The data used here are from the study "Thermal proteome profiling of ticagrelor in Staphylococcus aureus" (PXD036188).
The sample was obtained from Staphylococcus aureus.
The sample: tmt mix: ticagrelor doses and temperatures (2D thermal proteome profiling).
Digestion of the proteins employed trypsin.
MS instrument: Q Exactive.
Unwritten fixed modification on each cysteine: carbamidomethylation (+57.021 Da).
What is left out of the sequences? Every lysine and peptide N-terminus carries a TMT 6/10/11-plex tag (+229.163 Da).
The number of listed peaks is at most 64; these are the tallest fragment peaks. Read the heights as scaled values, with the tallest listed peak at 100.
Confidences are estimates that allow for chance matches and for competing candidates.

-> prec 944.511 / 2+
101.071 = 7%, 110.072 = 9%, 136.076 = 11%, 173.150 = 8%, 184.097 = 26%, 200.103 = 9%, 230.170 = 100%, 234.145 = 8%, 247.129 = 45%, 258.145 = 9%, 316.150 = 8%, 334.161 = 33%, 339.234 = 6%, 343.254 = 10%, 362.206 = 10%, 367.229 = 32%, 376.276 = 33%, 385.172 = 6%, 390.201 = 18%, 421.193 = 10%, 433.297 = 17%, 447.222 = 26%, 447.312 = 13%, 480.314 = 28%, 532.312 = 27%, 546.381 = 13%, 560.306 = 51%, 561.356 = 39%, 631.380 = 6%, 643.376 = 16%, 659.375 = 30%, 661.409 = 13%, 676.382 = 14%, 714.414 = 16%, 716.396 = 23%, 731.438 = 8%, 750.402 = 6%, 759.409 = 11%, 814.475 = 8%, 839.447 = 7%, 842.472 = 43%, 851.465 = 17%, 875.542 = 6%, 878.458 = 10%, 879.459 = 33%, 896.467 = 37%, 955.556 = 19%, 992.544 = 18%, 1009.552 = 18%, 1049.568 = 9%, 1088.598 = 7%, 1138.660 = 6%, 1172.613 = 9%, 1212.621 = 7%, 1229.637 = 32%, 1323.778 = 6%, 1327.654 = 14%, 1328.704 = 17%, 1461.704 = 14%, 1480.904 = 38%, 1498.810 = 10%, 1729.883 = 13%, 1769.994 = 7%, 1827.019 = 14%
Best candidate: CGIVGYIGYDNAK
Estimated confidence: 90%
Formula: C79[13C]8H136N18[15N]2O24S; Calculated monoisotopic mass: 1886.9966 Da; Bonds covered: 12 of 12; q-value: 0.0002; Source protein: Glutamine--fructose-6-phosphate aminotransferase [isomerizing] (glmS, P64227); Residues the ladder does not order: none
What each peak is:
101.071 = 7% = ?, 110.072 = 9% = ?, 136.076 = 11% = imm Y, 173.150 = 8% = ?, 184.097 = 26% = ?, 200.103 = 9% = ?, 230.170 = 100% = tag ion, 234.145 = 8% = ?, 247.129 = 45% = ?, 258.145 = 9% = ?, 316.150 = 8% = ?, 334.161 = 33% = ?, 339.234 = 6% = ?, 343.254 = 10% = ?, 362.206 = 10% = a1, 367.229 = 32% = ?, 376.276 = 33% = y1, 385.172 = 6% = ?, 390.201 = 18% = b1, 421.193 = 10% = ?, 433.297 = 17% = ?, 447.222 = 26% = b2, 447.312 = 13% = y2, 480.314 = 28% = ?, 532.312 = 27% = a3, 546.381 = 13% = ?, 560.306 = 51% = b3, 561.356 = 39% = y3, 631.380 = 6% = a4, 643.376 = 16% = ?, 659.375 = 30% = b4, 661.409 = 13% = ?, 676.382 = 14% = y4, 714.414 = 16% = ?, 716.396 = 23% = b5, 731.438 = 8% = ?, 750.402 = 6% = ?, 759.409 = 11% = ?, 814.475 = 8% = ?, 839.447 = 7% = y5, 842.472 = 43% = ?, 851.465 = 17% = a6, 875.542 = 6% = ?, 878.458 = 10% = y6-H2O, 879.459 = 33% = b6, 896.467 = 37% = y6, 955.556 = 19% = ?, 992.544 = 18% = b7, 1009.552 = 18% = y7, 1049.568 = 9% = b8, 1088.598 = 7% = ?, 1138.660 = 6% = ?, 1172.613 = 9% = y8, 1212.621 = 7% = b9, 1229.637 = 32% = y9, 1323.778 = 6% = ?, 1327.654 = 14% = b10, 1328.704 = 17% = y10, 1461.704 = 14% = ?, 1480.904 = 38% = ?, 1498.810 = 10% = y12, 1729.883 = 13% = ?, 1769.994 = 7% = ?, 1827.019 = 14% = ?